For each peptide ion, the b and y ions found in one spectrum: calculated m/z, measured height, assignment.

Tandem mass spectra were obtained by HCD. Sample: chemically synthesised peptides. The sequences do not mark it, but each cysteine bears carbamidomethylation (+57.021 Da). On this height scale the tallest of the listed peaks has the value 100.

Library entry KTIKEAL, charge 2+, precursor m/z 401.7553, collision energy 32
132.102/67[y1] 203.139/30[y2] 230.150/9[b2] 300.689/3[b5++] 332.182/6[y3]
336.208/9[b6++] 343.234/27[b3] 460.277/100[y4] 471.329/9[b4] 573.361/45[y5]
600.372/9[b5] 671.409/15[b6] 674.408/76[y6]

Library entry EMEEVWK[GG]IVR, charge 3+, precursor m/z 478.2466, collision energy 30
175.119/28[y1] 194.139/1[y3++] 261.090/6[b2] 274.187/45[y2] 315.208/38[y4++]
387.271/100[y3] 390.133/5[b3] 408.248/61[y5++] 457.782/14[y6++] 519.176/4[b4]
522.303/1[y7++] 586.825/2[y8++] 618.244/3[b5] 629.409/46[y4] 652.345/1[y9++]
815.489/30[y5] 914.557/8[y6] 1043.600/2[y7]

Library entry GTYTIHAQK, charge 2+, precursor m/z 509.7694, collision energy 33
147.113/36[y1] 159.076/22[b2] 275.171/14[y2] 298.679/4[y5++] 322.140/4[b3]
346.208/37[y3] 349.203/8[y6++] 423.187/8[b4] 430.735/34[y7++] 481.259/10[y8++]
483.267/77[y4] 596.352/47[y5] 673.330/6[b6] 697.399/100[y6] 744.367/8[b7]
860.462/62[y7] 872.426/5[b8]

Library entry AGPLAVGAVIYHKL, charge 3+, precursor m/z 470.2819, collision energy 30
129.066/28[b2] 132.102/34[y1] 226.119/41[b3] 260.197/57[y2] 280.663/13[y4++]
337.205/34[y5++] 339.203/27[b4] 386.739/18[y6++] 397.256/59[y3] 422.258/13[y7++]
450.769/43[y8++] 500.303/43[y9++] 509.308/71[b6] 535.821/52[y10++] 560.319/100[y4]
566.330/12[b7] 592.364/29[y11++] 637.367/11[b8] 640.890/15[y12++] 669.401/5[y13++]
673.403/85[y5] 736.435/3[b9] 772.472/30[y6] 843.509/13[y7] 900.530/78[y8]
999.599/18[y9] 1070.636/14[y10] 1183.720/3[y11]

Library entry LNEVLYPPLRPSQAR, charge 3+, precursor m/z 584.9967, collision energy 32
175.119/7[y1] 228.134/28[b2] 357.177/21[b3] 456.245/6[b4] 462.772/3[y8++]
511.299/57[y9++] 558.299/4[y5] 592.830/57[y10++] 649.372/100[y11++] 698.907/51[y12++]
754.417/5[b13++] 763.428/49[y13++] 820.449/14[y14++] 924.537/1[y8] 1021.590/2[y9]

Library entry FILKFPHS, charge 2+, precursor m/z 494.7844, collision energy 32
106.050/14[y1] 243.109/46[y2] 261.160/51[b2] 308.166/10[y5++] 340.162/100[y3]
364.708/20[y6++] 421.250/7[y7++] 442.263/7[b7++] 487.230/34[y4] 615.325/36[y5]
649.407/6[b5] 728.409/77[y6] 746.460/5[b6] 841.493/6[y7]

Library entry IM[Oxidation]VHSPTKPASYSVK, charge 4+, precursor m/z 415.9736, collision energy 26
147.113/30[y1] 246.181/6[y2] 248.642/3[y4++] 249.131/28[b4++] 261.127/9[b2]
292.647/22[b5++] 333.213/14[y3] 336.516/2[b9+++] 359.869/29[y10+++] 360.195/27[b3]
376.203/76[y7++] 388.880/12[y11+++] 389.206/4[b11+++] 434.566/14[y12+++] 440.250/12[y8++]
467.589/18[y13+++] 490.774/5[y9++] 496.277/14[y4] 497.254/29[b4] 504.271/17[b9++]
505.594/4[b14+++] 516.601/74[y14+++] 539.301/64[y10++] 582.817/35[y11++] 583.309/48[y5]
651.346/14[y12++] 654.346/22[y6] 664.837/2[b12++] 708.353/6[b13++] 751.398/100[y7]
782.387/5[b7] 879.493/7[y8] 910.482/1[b8] 980.541/7[y9] 1077.594/3[y10]

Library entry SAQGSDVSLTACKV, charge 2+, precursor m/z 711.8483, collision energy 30
159.076/37[b2] 246.181/35[y2] 287.135/20[b3] 344.156/13[b4] 406.212/40[y3]
431.188/4[b5] 477.249/40[y4] 546.215/10[b6] 578.297/59[y5] 632.814/23[y12++]
645.284/8[b7] 668.332/3[y13++] 691.381/23[y6] 732.316/3[b8] 778.413/83[y7]
845.400/2[b9] 877.481/26[y8] 946.448/2[b10] 992.508/30[y9] 1079.540/26[y10]
1136.562/100[y11] 1264.620/6[y12]

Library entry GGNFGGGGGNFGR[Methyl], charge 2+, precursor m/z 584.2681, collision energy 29
115.050/4[b2] 229.093/29[b3] 376.162/7[b4] 396.691/1[y9++] 433.183/5[b5]
470.225/7[y10++] 490.204/1[b6] 507.267/4[y4] 527.247/2[y11++] 564.289/9[y5]
621.310/13[y6] 678.332/21[y7] 735.353/41[y8] 792.375/100[y9] 939.443/13[y10]

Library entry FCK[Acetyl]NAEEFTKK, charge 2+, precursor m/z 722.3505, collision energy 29
147.113/25[y1] 275.208/16[y2] 308.106/32[b2] 376.255/19[y3] 478.212/28[b3]
523.324/20[y4] 568.801/17[y9++] 592.255/8[b4] 648.816/83[y10++] 652.366/14[y5]
663.292/4[b5] 781.409/20[y6] 852.446/27[y7] 966.489/70[y8] 1136.595/100[y9]
1296.625/4[y10]

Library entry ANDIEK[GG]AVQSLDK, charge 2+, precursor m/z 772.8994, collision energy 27
147.113/15[y1] 186.087/17[b2] 262.140/30[y2] 301.114/90[b3] 375.224/14[y3]
414.198/21[b4] 462.256/54[y4] 501.783/5[y8++] 543.241/14[b5] 566.304/10[y9++]
590.314/56[y5] 622.846/29[y10++] 680.359/45[y11++] 689.383/49[y6] 737.381/18[y12++]
760.420/100[y7] 785.379/29[b6] 856.416/21[b7] 955.484/30[b8] 1002.558/66[y8]
1083.543/14[b9] 1131.600/100[y9] 1170.575/5[b10] 1244.684/19[y10] 1359.711/13[y11]
1398.686/7[b12]

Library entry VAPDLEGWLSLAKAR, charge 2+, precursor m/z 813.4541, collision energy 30
171.113/3[b2] 175.119/2[y1] 246.156/3[y2] 374.251/3[y3] 445.288/4[y4]
496.277/2[b5] 501.298/1[y9++] 558.372/3[y5] 565.819/1[y10++] 622.362/9[y11++]
625.319/2[b6] 645.404/12[y6] 679.875/3[y12++] 728.401/100[y13++] 758.488/14[y7]
763.920/14[y14++] 944.568/7[y8] 1001.589/23[y9] 1130.632/13[y10] 1243.716/4[y11]
1358.743/3[y12] 1455.795/4[y13]

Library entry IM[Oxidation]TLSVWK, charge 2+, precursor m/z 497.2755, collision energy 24
147.113/10[y1] 261.127/42[b2] 333.192/14[y2] 362.174/9[b3] 432.261/2[y3]
440.733/16[y7++] 475.258/3[b4] 519.293/13[y4] 632.377/12[y5] 661.359/2[b6]
733.424/100[y6] 847.438/2[b7] 880.460/29[y7]